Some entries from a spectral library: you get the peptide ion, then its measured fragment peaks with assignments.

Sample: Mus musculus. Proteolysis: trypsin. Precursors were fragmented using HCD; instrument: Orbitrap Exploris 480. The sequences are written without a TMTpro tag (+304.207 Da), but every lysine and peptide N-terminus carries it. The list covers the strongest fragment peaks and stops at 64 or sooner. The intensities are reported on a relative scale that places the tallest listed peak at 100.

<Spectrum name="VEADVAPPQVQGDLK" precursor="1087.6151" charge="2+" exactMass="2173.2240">
<mzs>226.118 226.631 226.639 230.169 305.213 323.170 376.286 388.286 394.243 404.281 422.238 451.318 505.328 522.301 533.323 550.296 564.401 576.365 594.845 604.360 607.316 625.291 643.372 647.402 679.427 718.386 719.386 722.343 736.449 790.460 807.432 818.454 835.428 845.502 846.498 847.482 853.441 861.496 864.507 871.482 888.490 889.491 963.576 981.529 986.544 1056.577 1074.606 1091.631 1124.604 1128.615 1129.615 1130.619 1171.665 1188.685 1211.652 1267.729 1268.715 1284.733 1285.738 1356.774 1455.846 2017.102 2018.095 2019.105</mzs>
<intensities>4 12 16 15 12 9 12 4 5 29 10 24 4 2 23 11 30 2 2 13 2 4 21 2 6 3 100 25 25 11 2 61 7 2 3 6 2 6 18 4 2 81 11 4 5 6 5 5 2 5 9 11 2 20 3 5 5 2 85 10 3 2 4 5</intensities>
<ion>"internal PQ" "" "" "" "whole tag" "internal PPQ" "a1" "" "" "b1" "internal PPQV" "y1" "a2" "" "b2" "internal PPQVQ" "y2" "a3" "y8 2+" "b3" "internal PPQVQG" "internal PQVQGD" "y9 2+" "" "y3" "" "b4" "" "y4" "a5" "" "b5" "" "" "y5-H2O" "y5-NH3" "" "a6" "y5" "b6-H2O" "" "b6" "y6" "" "b7" "" "y7-NH3" "y7" "" "" "" "" "y8-NH3" "y8" "b9" "y9-H2O" "y9-NH3" "" "y9" "y10" "y11" "" "" ""</ion>
</Spectrum>
Match confidence: 99%

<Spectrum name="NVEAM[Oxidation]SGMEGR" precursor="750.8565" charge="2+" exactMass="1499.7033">
<mzs>158.092 175.118 215.113 226.635 230.169 232.139 233.179 288.202 305.213 344.155 359.706 391.260 419.255 490.329 492.220 518.322 532.865 549.242 619.372 636.273 644.242 647.365 674.842 675.340 675.840 681.846 683.339 691.281 696.844 704.424 705.847 709.851 710.346 718.402 718.857 719.317 743.344 762.313 790.348 801.440 916.397 919.388 945.495 1018.458 1132.499 1189.539 1190.526 1204.539 1207.545 1216.547 1257.556 1258.540 1262.561 1274.574 1275.571 1276.571 1281.589 1303.572 1309.584 1325.549 1339.573 1341.845 1343.579 1346.592</mzs>
<intensities>7 10 3 32 4 22 5 3 6 3 5 4 13 9 3 10 6 13 4 12 15 15 3 4 11 3 2 3 4 3 2 4 6 9 100 4 8 4 17 2 2 8 5 6 4 3 4 6 4 3 3 12 3 19 71 88 23 6 2 5 9 2 2 2</intensities>
<ion>"y1-NH3" "y1" "y2-NH3" "" "" "y2" "" "" "whole tag" "y3-NH3" "" "a1" "b1" "a2" "y4" "b2" "" "y5" "a3" "y6" "" "b3" "" "" "" "" "" "" "" "" "" "" "" "b4" "precursor-CH4SO 2+" "" "" "" "y8-CH4SO" "b5-CH4SO" "" "y9-CH4SO" "b7-CH4SO" "y10-CH4SO" "" "" "" "" "" "" "" "" "" "" "" "" "" "" "" "" "" "" "" ""</ion>
</Spectrum>
Match confidence: 99%

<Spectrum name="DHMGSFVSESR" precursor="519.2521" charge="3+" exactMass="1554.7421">
<mzs>120.080 158.092 175.118 189.068 193.108 207.112 217.081 219.148 226.632 226.640 227.113 230.169 235.107 236.066 245.123 247.143 248.192 253.092 256.150 258.089 262.150 264.653 265.155 269.106 270.147 274.117 276.100 279.153 292.128 304.112 305.213 322.240 330.675 344.673 373.183 374.166 391.193 398.688 402.702 407.694 416.699 419.237 420.240 443.187 451.319 460.214 461.197 467.230 476.237 478.224 481.228 529.303 539.287 557.298 577.292 724.359 745.359 811.391 814.381 832.389 850.401 868.412 999.452 1136.513</mzs>
<intensities>26 8 18 3 2 4 3 4 9 3 2 3 3 3 13 3 2 2 3 4 34 2 41 2 3 6 3 50 4 2 3 4 2 6 17 2 4 2 6 27 11 3 100 4 6 3 5 3 4 36 4 22 6 72 23 19 2 19 3 2 10 70 18 2</intensities>
<ion>"immonium F" "y1-NH3" "y1" "internal MG" "" "internal SF-CO" "internal SE" "internal FV-CO" "" "" "" "" "internal SF" "" "y2-NH3" "internal FV" "" "" "" "internal MGS-H2O" "y2" "" "" "internal HM" "b2-H2O 2+" "internal GSF-H2O" "internal MGS" "b2 2+" "internal GSF" "internal SES" "whole tag" "" "" "b3 2+" "b4 2+" "y3-NH3" "y3" "" "" "b5-H2O 2+" "b5 2+" "" "b1" "" "" "y4-H2O" "y4-NH3" "" "" "y4" "b6-H2O 2+" "a2" "b2-H2O" "b2" "y5" "y6" "b4" "y7" "b5-H2O" "b5" "y8-H2O" "y8" "y9" "y10"</ion>
</Spectrum>
Match confidence: 99%

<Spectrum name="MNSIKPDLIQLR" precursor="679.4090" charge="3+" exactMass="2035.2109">
<mzs>120.080 158.092 175.118 195.087 213.086 226.630 226.638 230.169 233.179 242.149 288.202 305.213 324.219 326.170 381.224 388.287 390.302 416.261 418.297 436.253 451.318 486.276 514.787 522.356 550.296 552.367 574.324 588.320 591.859 593.392 637.327 642.427 694.440 697.899 721.404 722.416 750.413 754.441 765.478 800.988 806.493 834.488 854.506 866.507 904.029 932.035 938.044 940.046 940.548 1026.588 1027.594 1239.674 1286.810 1650.930 1651.930 1704.942 1708.953 1713.943 1715.936 1721.961 1723.968 1725.977 1727.974 1753.969</mzs>
<intensities>10 10 34 6 8 38 82 31 8 8 7 31 6 12 6 10 7 7 22 15 24 14 32 8 9 6 11 11 25 9 18 100 6 18 15 9 12 11 8 8 6 19 45 8 7 9 15 28 42 7 10 6 7 7 10 7 8 14 12 32 32 48 37 6</intensities>
<ion>"" "y1-NH3" "y1" "" "" "" "" "" "" "" "y2" "whole tag" "" "internal PDL" "" "" "" "y3" "" "b1" "" "" "" "" "b2" "" "" "" "b5 2+" "" "b3" "y5" "" "b7 2+" "" "a4" "b4" "b8 2+" "" "y11 2+" "" "" "y7" "" "" "" "" "" "" "" "" "" "y8" "" "" "" "" "" "" "" "" "" "" ""</ion>
</Spectrum>
Match confidence: 99%